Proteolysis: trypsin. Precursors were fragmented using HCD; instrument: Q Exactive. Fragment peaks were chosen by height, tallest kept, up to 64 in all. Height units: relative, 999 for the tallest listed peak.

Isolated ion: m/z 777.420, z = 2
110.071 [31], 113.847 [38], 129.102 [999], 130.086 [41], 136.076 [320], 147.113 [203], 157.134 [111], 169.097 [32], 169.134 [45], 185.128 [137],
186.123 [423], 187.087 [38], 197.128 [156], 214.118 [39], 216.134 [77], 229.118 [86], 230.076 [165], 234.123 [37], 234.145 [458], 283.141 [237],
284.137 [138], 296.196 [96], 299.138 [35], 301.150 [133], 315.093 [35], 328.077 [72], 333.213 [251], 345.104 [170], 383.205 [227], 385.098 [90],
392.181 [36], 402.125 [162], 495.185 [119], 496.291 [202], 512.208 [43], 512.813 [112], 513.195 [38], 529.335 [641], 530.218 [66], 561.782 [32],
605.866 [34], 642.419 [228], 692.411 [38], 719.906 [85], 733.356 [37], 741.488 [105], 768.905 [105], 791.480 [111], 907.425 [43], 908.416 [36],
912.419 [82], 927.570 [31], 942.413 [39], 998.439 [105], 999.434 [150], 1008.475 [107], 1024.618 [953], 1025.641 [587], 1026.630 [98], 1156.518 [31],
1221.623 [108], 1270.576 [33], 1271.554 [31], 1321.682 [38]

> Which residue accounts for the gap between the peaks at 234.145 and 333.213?
The gap amounts to 99.068; the matching residue is valine (V) at residue mass 99.068.

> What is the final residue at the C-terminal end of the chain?
Lysine (K)

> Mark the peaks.
129.102: y1-H2O, 130.086: y1-NH3, 147.113: y1, 169.134: internal PV-CO, 186.123: internal GK, 197.128: internal PV, 216.134: y2-H2O, 230.076: b2, 234.145: y2, 284.137: internal PW, 296.196: internal PVV, 301.150: internal DGK, 328.077: b3-NH3, 333.213: y3, 345.104: b3, 383.205: internal PWV, 385.098: b4-NH3, 402.125: b4, 496.291: internal PWVL, 512.208: b5-H2O, 512.813: y9++, 513.195: b5-NH3, 529.335: y5, 530.218: b5, 561.782: b10++, 642.419: y6, 692.411: internal PWVLPV, 719.906: y13++, 741.488: y7, 768.905: precursor-NH3++, 912.419: b8, 927.570: y8, 1008.475: b9-NH3, 1024.618: y9, 1221.623: b11

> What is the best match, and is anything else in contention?
DNDGKPWVLPVVSK 99%

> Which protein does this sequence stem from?
Aspartate aminotransferase (NEMVEDRAFT_v1g246662, A7SPW2), residues 43 to 56.

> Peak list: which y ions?
y1, y2, y3, y5, y6, y7, y8, y9 and y13.

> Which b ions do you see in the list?
b2, b3, b4, b5, b8, b10 and b11.